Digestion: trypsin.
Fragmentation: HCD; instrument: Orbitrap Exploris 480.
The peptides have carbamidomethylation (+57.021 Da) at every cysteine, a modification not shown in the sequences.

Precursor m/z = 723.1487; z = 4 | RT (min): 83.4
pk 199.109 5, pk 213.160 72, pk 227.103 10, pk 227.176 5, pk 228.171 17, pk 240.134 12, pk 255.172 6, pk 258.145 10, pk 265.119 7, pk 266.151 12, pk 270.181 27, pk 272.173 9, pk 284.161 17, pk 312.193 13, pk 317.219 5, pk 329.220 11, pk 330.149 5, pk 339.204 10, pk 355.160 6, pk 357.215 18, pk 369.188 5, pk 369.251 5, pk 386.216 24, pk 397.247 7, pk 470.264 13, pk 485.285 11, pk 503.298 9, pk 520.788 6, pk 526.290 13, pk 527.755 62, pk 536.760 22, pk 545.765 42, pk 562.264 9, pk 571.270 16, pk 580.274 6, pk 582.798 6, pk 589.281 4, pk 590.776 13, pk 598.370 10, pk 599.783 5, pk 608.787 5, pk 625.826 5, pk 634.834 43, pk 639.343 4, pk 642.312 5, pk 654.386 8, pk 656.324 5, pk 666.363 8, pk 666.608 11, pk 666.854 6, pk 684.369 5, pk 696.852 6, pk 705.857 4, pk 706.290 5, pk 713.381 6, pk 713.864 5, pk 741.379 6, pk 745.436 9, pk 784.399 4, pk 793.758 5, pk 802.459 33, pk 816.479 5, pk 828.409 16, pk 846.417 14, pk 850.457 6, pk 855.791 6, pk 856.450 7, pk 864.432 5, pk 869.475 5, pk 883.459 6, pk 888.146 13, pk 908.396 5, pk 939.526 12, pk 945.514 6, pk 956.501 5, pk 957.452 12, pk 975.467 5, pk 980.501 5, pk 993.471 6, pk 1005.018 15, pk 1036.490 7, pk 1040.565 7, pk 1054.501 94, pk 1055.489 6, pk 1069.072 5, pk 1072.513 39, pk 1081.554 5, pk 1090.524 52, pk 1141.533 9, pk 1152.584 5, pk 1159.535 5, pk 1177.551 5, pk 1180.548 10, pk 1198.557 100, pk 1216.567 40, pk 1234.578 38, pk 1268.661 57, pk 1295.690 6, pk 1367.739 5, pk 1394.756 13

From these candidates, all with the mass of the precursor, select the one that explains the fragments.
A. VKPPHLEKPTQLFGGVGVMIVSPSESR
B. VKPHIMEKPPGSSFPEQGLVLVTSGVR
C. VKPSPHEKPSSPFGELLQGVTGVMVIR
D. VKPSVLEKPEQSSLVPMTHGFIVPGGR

The answer is VKPSVLEKPEQSSLVPMTHGFIVPGGR, option D. Matched b and y ions per candidate: 3 for A, 3 for B, 4 for C and 20 for D.

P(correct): 99%
Ions assigned:
228.171: b2
266.151: internal PSV-H2O
284.161: internal PSV
330.149: internal PMT
355.160: internal PEQ
369.188: y4-NH3
386.216: y4
397.247: internal PSVL
470.264: y9++
485.285: y5
520.788: y10++
526.290: internal PSVLE
598.370: y6
625.826: y12-H2O++
634.834: y12++
642.312: internal PEQSSL
654.386: internal PSVLEK
666.363: y25++++
666.608: y25++++ M+1
666.854: y25++++ M+2
684.369: y13++
745.436: y7
793.758: y22+++
802.459: y8
855.791: y24+++
883.459: y17-NH3++
888.146: y25+++
939.526: y9
956.501: y18++
1005.018: y19++
1040.565: y10
1069.072: y20++
1268.661: y12
1367.739: y13